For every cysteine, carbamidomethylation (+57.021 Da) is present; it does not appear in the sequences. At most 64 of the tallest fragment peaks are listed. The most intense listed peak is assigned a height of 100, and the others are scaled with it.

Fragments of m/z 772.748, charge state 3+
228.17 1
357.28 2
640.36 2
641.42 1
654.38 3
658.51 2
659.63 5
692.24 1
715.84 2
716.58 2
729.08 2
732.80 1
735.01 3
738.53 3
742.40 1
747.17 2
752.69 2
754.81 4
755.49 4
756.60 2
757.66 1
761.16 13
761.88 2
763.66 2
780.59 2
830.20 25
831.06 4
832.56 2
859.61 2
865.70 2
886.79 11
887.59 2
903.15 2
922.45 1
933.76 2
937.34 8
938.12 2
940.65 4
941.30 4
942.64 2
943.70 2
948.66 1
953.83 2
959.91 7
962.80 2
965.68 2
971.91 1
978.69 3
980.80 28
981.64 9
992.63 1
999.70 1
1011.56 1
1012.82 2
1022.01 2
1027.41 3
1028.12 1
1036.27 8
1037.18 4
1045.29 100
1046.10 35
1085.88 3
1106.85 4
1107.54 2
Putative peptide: NIESTIVELGGIFTQLAHM[Oxidation]VK, very high
Modifications: oxidation on M19
Explained intensity: 54%
Annotation: b6-H2O = 640.36, y12++ = 659.63, y13++ = 715.84, y15++ = 830.20, y16++ = 886.79, y17++ = 937.34, b18++ = 962.80, y18++ = 980.80, b19++ or y19-H2O++ = 1036.27, y19++ = 1045.29, b20++ = 1085.88

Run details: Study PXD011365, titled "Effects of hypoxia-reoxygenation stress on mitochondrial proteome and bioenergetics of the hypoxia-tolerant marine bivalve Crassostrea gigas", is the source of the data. The sample under study is from Magallana gigas. Sample conditions: material: gill mitochondria; extract: phosphoprotein-enriched mitochondrial proteins. Proteins were digested with trypsin. The fragment scans are low resolution (about ±0.5 m/z).